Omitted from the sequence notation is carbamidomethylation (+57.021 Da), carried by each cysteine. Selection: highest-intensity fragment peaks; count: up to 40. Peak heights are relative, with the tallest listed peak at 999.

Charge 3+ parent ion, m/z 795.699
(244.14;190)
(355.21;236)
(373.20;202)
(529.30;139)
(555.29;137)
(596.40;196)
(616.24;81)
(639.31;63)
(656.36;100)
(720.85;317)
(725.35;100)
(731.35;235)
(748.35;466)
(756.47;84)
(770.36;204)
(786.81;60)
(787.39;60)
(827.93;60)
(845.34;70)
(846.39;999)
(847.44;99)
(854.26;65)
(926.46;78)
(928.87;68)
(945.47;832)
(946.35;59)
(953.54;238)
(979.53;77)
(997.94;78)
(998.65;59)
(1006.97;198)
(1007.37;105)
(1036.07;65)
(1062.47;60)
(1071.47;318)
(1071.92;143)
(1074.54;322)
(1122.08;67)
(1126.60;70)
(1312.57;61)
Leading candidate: ADKPAIEEVGDDAEVDDSGVEPK
Probability: 99%
Formula: C99H157N25O43 | Calculated monoisotopic mass: 2384.0867 Da | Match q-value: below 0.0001 | Protein match: NAC-A/B domain-containing protein (AB1Y20_015259, A0AB34JX86) | Position in protein: 131-153 | Measured neutral mass: 2384.075 Da
Ion assignments:
(244.14;190) <y2+>
(355.21;236) <y3-H2O+>
(373.20;202) <y3+>
(529.30;139) <y5+>
(555.29;137) <n/a>
(596.40;196) <b6+>
(616.24;81) <y6+>
(639.31;63) <n/a>
(656.36;100) <b13++>
(720.85;317) <b14++>
(725.35;100) <b7+>
(731.35;235) <y7+>
(748.35;466) <n/a>
(756.47;84) <n/a>
(770.36;204) <b15++>
(786.81;60) <n/a>
(787.39;60) <n/a>
(827.93;60) <b16++>
(845.34;70) <n/a>
(846.39;999) <y8+>
(847.44;99) <y8+ iso1>
(854.26;65) <n/a>
(926.46;78) <n/a>
(928.87;68) <b18++>
(945.47;832) <y9+>
(946.35;59) <y9+ iso1>
(953.54;238) <b9+>
(979.53;77) <n/a>
(997.94;78) <b20-H2O++>
(998.65;59) <n/a>
(1006.97;198) <b20++>
(1007.37;105) <n/a>
(1036.07;65) <y20++>
(1062.47;60) <b21-H2O++>
(1071.47;318) <b21++>
(1071.92;143) <n/a>
(1074.54;322) <y10+>
(1122.08;67) <n/a>
(1126.60;70) <n/a>
(1312.57;61) <n/a>

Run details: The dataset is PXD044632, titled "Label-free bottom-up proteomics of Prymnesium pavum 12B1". The material is from Prymnesium parvum. Recorded for this sample: strain: 12B1; material: lyophilized cell pellet; extract: tryptic peptides (urea/SDS lysate). Protease for the digest: trypsin. Fragmentation: CID; instrument: Orbitrap Fusion. Fragment tolerance: 0.5 m/z.